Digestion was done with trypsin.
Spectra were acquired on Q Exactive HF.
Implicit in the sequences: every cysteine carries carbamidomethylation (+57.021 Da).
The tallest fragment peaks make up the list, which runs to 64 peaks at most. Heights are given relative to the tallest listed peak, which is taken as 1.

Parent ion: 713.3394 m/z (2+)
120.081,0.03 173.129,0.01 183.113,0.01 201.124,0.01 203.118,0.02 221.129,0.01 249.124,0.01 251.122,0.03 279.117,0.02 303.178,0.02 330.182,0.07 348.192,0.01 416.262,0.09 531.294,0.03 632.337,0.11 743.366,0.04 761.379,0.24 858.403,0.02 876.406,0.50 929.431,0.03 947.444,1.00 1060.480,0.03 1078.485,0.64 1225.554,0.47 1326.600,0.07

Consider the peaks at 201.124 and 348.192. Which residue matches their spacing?
The difference is 147.068, which corresponds to phenylalanine (F), residue mass 147.068.

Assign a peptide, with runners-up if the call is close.
VTFMADETDLAGR
Confidence: 99%

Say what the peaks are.
947.444 = y9, 1078.485 = y10, 876.406 = y8, 1225.554 = y11, 761.379 = y7, 632.337 = y6, 416.262 = y4, 330.182 = b3-18, 1326.600 = y12, 743.366 = y7-18, 929.431 = y9-18, 531.294 = y5, 1060.480 = y10-18, 120.081 = imm F, 251.122 = internal FM-28, 858.403 = y8-18, 279.117 = internal FM, 303.178 = y3, 249.124 = internal TF, 221.129 = internal TF-28, 201.124 = b2, 183.113 = b2-18, 348.192 = b3, 173.129 = a2

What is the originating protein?
Ribosomal protein RPS28 (TGVEG_209290, A0A125YJ29, Toxoplasma gondii), residues 77 to 89 (other genes whose proteins hold it: 1).

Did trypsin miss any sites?
No missed cleavages.

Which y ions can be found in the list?
y3, y4, y5, y6, y7, y8, y9, y10, y11 and y12.